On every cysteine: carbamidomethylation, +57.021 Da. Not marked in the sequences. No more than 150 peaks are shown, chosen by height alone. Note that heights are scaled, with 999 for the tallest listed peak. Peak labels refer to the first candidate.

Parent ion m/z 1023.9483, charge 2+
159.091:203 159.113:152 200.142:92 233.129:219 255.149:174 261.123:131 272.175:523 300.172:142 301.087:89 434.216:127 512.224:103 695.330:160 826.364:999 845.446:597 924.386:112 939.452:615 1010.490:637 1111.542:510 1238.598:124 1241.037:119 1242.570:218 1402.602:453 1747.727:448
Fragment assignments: 434.216 -> y3 +MQR | 695.330 -> y5 +NF | 826.364 -> y6 +M | 939.452 -> y7 +I | 1010.490 -> y8 +A | 1111.542 -> y9 +T | 1242.570 -> y10 +M | 1402.602 -> y11 +C | 1747.727 -> y14 +SEE | 300.172 -> b2 +WL | 272.175 -> a2 | 159.091 -> immonium W
Suggested sequence: WLSEECMTAIMNFMQR (prob. 99%)
Modified residues: only the fixed ones | Molecular formula: C87H135N23O26S4 | Precursor mass error: -0.5 ppm | Matched intensity: 72% | Bond coverage: 9 of 15 | Protein match: Delta(3),Delta(2)-enoyl-CoA isomerase (NEMVEDRAFT_v1g194333, A7SWU2) | Protein's organism: Nematostella vectensis | Measured neutral mass: 2045.882 Da

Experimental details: Sample: Nematostella vectensis. The enzyme used for digestion was trypsin. Run on Q Exactive. Note that fragments of known charge are reported as if singly charged.